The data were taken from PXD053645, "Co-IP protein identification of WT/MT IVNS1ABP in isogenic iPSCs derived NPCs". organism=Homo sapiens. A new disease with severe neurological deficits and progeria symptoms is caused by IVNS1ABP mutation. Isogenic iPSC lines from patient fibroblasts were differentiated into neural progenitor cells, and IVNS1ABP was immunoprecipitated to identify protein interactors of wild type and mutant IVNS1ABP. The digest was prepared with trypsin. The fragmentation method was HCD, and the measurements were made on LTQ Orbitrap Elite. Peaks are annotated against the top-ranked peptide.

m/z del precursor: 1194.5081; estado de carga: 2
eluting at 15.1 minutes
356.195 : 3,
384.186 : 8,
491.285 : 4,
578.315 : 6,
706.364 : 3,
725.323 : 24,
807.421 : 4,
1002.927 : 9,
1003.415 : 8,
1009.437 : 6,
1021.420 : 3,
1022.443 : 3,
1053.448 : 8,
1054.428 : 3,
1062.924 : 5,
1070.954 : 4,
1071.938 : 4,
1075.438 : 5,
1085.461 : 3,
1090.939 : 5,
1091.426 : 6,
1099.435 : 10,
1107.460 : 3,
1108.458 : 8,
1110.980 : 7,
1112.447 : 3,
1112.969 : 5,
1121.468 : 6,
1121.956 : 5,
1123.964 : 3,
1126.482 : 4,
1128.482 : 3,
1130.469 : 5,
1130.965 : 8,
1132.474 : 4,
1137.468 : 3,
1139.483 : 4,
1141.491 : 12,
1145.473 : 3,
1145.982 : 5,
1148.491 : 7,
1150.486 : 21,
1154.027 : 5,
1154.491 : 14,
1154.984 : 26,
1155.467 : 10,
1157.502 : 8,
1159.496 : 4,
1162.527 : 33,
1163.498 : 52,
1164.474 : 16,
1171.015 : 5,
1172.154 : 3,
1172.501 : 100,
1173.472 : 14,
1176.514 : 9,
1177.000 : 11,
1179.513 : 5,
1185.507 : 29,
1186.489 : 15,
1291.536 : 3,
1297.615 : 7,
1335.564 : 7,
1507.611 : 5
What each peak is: 1185.507 parent-H2O^2 | 1150.486 y24-NH3^2 | 1002.927 y21^2 | 1053.448 y22^2 | 384.186 b4 | 1297.615 y13 | 1091.426 b12 | 578.315 y6 | 1507.611 y15 | 491.285 y5 | 807.421 y8 | 706.364 y7 | 356.195 a4
Peptide: APNTPASGANGDGSMSQTQSGSTVK + a potassium ion in place of a proton (+37.956 Da) (site open) (prob. 40%)